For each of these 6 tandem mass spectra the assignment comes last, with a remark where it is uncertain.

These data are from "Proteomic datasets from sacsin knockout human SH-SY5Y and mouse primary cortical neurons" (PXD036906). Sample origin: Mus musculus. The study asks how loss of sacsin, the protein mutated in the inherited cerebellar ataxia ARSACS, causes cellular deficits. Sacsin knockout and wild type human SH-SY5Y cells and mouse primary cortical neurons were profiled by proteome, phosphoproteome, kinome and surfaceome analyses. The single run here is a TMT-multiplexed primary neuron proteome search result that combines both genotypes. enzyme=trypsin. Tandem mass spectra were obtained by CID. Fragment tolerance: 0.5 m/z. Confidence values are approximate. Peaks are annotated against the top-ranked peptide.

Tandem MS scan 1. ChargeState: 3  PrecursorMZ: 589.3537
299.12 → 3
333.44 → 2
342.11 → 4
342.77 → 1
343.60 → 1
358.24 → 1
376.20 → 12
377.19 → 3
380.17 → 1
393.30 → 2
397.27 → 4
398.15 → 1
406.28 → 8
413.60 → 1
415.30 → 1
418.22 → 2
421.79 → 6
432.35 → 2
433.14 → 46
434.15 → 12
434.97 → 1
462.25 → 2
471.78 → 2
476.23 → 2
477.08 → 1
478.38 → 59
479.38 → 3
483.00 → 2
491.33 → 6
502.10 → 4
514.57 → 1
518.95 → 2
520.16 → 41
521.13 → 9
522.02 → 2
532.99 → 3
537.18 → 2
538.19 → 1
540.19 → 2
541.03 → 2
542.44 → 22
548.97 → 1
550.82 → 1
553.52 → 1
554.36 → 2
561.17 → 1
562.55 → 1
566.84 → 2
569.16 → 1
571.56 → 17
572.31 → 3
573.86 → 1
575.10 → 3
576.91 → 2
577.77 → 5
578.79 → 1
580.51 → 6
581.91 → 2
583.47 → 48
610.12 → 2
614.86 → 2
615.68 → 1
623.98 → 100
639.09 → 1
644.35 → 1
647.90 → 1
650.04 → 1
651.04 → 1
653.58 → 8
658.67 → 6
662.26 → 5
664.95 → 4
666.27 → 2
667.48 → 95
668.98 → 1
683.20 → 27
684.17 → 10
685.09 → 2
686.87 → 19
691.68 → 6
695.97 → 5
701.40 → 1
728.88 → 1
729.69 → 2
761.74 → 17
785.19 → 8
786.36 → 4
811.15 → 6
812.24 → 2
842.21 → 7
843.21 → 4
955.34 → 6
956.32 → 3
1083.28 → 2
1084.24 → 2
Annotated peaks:
y1 +K(+229.16): 376.20
y2 +G: 433.14
y3 +S: 520.16
y4 +Y: 683.20
y5 +Q: 811.15
y5^2: 406.28
y7^2 +GL: 491.33
b5: 785.19
b6 +G: 842.21
b6^2: 421.79
b7 +L: 955.34
b7^2: 478.38
b8^2 +Q: 542.44
b9^2 +Y: 623.98
b10^2 +S: 667.48
y3-H2O: 502.10
b11-H2O^2: 686.87
precursor-H2O^3: 583.47
y1 13C: 377.19
y2 13C: 434.15
y3 13C: 521.13
y4 13C: 684.17
b5 13C: 786.36
y5 13C: 812.24
b6 13C: 843.21
b7 13C: 956.32
ID: (+229.16)-ELTLVGLQYSGK(+229.16) - almost certain
Mods: a TMT 6/10/11-plex tag on the N-terminus and a TMT 6/10/11-plex tag on K12 | Backbone bonds with an ion: 7 of 11 | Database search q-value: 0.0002

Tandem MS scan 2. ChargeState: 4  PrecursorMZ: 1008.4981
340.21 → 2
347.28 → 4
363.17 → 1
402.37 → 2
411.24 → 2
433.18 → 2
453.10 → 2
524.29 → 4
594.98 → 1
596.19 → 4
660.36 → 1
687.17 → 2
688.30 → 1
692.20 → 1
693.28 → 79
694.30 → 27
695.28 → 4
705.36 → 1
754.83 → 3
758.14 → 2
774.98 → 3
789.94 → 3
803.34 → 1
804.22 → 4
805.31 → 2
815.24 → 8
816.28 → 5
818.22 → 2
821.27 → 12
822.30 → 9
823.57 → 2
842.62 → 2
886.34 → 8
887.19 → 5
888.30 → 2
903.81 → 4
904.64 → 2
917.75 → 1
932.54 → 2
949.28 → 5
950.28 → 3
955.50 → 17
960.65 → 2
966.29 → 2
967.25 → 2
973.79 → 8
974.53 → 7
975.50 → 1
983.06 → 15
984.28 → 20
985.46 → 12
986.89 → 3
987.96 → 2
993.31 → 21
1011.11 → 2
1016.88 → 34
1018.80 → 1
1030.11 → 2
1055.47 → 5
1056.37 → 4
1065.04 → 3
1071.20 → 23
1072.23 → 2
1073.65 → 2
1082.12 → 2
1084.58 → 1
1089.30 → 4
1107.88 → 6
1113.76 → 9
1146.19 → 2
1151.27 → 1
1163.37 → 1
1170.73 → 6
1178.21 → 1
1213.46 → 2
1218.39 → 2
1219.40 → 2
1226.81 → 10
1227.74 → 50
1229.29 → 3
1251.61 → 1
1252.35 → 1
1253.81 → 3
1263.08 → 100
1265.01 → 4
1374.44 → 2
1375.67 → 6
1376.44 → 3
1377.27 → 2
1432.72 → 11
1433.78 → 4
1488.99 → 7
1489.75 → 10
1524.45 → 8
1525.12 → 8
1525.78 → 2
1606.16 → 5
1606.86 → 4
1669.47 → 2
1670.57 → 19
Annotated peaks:
y3 +YGK(+229.16): 596.19
y4 +P: 693.28
y4^2: 347.28
y5 +Q: 821.27
y7 +AY: 1055.47
y12^2: 789.94
b13^2: 903.81
b15^2 +GT: 983.06
b19^2: 1226.81
b22^2 +APE: 1375.67
b25^2 +IIA: 1524.45
y5-NH3: 804.22
y6-H2O: 966.29
y11-H2O: 1489.75
b12-H3PO4^2: 774.98
b15-H2O^2: 973.79
y4 13C: 694.30
y5-NH3 13C: 805.31
y7 13C: 1056.37
ID: (+229.16)-ENVFPGSTT(+79.97)RTFC(+57.02)GTPDYIAPEIIAYQPYGK(+229.16) - less likely; else (+229.16)-ENVFPGST(+79.97)TRTFC(+57.02)GTPDYIAPEIIAYQPYGK(+229.16) - less likely; else (+229.16)-ENVFPGSTTRT(+79.97)FC(+57.02)GTPDYIAPEIIAYQPYGK(+229.16) - less likely; else (+229.16)-ENVFPGS(+79.97)TTRTFC(+57.02)GTPDYIAPEIIAYQPYGK(+229.16) - less likely
The fragments leave the site open.
Species: Mus musculus

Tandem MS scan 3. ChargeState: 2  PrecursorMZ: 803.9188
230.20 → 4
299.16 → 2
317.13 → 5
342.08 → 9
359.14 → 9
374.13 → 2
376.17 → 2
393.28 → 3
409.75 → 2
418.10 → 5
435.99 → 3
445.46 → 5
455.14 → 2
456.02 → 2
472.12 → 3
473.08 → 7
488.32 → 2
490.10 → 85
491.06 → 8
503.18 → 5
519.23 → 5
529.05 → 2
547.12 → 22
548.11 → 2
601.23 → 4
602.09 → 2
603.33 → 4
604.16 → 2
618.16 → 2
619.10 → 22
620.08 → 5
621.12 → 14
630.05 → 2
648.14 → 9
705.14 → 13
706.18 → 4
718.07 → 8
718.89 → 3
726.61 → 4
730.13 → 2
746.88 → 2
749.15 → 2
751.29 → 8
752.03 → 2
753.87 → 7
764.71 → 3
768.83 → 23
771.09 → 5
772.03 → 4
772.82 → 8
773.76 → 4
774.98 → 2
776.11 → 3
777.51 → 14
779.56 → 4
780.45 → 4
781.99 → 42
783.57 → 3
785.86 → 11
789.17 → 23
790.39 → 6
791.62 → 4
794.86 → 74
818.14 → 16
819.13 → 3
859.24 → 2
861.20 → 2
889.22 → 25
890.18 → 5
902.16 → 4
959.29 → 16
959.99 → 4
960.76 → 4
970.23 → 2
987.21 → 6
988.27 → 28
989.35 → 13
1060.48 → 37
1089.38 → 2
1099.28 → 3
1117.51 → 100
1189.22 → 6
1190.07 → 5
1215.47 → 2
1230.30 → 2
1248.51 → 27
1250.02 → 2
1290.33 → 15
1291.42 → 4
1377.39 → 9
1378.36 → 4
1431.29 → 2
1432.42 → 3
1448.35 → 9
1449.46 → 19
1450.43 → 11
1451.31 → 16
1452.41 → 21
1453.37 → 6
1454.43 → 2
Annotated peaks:
y3 +PSR: 359.14
y4 +M: 490.10
y5 +E: 619.10
y6 +V: 718.07
y7 +A: 789.17
y8 +L: 902.16
y9 +G: 959.29
y10 +T: 1060.48
y12 +TE: 1290.33
b1 +(+229.16)-S: 317.13
b2 +T: 418.10
b3 +E: 547.12
b4 +T: 648.14
b5 +G: 705.14
b6 +L: 818.14
b7 +A: 889.22
b8 +V: 988.27
b9 +E: 1117.51
b10 +M: 1248.51
b12 +PS: 1432.42
y3-NH3: 342.08
y4-H2O: 472.12
y4-NH3: 473.08
y7-H2O: 771.09
b3-H2O: 529.05
b4-H2O: 630.05
b8-H2O: 970.23
b9-H2O: 1099.28
b10-H2O: 1230.30
a3: 519.23
precursor-H2O^2: 794.86
y4 13C: 491.06
b3 13C: 548.11
b5 13C: 706.18
y6 13C: 718.89
b6 13C: 819.13
b7 13C: 890.18
b8 13C: 989.35
y12 13C: 1291.42
ID: (+229.16)-STETGLAVEMPSR - almost certain
Mods: a TMT 6/10/11-plex tag on the N-terminus | Backbone bonds with an ion: 11 of 12 | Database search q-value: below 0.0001 | Species: Mus musculus

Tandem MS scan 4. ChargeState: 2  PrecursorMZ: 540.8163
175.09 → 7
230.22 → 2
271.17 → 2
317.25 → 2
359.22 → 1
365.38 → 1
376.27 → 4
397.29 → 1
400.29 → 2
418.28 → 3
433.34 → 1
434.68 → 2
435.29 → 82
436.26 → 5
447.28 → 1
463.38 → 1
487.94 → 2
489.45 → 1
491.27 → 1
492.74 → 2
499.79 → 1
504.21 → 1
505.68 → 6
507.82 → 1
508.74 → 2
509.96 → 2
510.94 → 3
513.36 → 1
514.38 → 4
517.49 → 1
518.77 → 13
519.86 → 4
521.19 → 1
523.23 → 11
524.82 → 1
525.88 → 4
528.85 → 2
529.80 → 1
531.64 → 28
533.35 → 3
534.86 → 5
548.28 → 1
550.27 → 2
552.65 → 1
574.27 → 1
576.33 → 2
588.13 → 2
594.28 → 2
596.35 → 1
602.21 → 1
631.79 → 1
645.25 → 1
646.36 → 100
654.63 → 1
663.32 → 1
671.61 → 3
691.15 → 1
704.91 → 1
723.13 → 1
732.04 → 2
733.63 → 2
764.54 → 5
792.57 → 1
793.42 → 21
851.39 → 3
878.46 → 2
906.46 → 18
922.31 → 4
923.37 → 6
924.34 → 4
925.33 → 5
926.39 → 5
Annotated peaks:
y1 +R: 175.09
y3 +FI: 435.29
y6 +TLD: 764.54
b4: 646.36
b5 +F: 793.42
b6 +I: 906.46
y4-NH3: 533.35
precursor-H2O^2: 531.64
y3 13C: 436.26
ID: (+229.16)-STLDFIR - almost certain
Mods: a TMT 6/10/11-plex tag on the N-terminus | Backbone bonds with an ion: 4 of 6 | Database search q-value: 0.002 | Species: Mus musculus

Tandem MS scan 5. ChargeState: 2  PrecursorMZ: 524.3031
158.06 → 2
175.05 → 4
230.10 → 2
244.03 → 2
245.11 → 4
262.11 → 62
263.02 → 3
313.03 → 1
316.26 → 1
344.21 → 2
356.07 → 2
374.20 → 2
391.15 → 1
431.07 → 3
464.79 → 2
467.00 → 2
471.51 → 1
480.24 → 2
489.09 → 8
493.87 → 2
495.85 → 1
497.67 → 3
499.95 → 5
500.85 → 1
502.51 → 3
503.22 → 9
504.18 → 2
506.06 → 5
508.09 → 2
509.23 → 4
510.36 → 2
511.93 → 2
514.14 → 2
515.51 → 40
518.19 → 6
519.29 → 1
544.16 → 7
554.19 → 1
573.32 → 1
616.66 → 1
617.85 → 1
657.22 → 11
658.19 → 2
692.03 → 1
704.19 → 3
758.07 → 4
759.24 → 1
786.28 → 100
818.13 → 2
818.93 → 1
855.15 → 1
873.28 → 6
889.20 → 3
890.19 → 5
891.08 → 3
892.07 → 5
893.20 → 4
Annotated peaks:
y1 +R: 175.05
y2 +S: 262.11
y6: 704.19
b2 +(+229.16)-NS: 431.07
b3 +L: 544.16
b4 +L: 657.22
b5 +E: 786.28
b6 +S: 873.28
y2-H2O: 244.03
precursor-H2O^2: 515.51
b4 13C: 658.19
ID: (+229.16)-NSLLESR - almost certain
Mods: a TMT 6/10/11-plex tag on the N-terminus | Backbone bonds with an ion: 6 of 6 | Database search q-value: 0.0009 | Species: Mus musculus

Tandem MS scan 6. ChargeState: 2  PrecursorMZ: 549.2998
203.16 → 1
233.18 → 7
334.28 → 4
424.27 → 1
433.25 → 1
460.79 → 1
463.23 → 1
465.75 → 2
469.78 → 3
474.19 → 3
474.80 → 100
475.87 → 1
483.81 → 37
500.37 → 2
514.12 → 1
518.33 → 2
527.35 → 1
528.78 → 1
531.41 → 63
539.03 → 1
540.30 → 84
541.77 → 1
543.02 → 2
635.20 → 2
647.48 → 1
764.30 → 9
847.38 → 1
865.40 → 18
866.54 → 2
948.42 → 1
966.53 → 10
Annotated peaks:
y2 +TL: 233.18
y3 +T: 334.28
b4: 764.30
b5 +T: 865.40
b6 +T: 966.53
precursor-H2O^2: 540.30
b5 13C: 866.54
ID: (+229.16)-LEYETTL - almost certain
Mods: a TMT 6/10/11-plex tag on the N-terminus | Backbone bonds with an ion: 3 of 6 | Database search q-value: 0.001 | Species: Mus musculus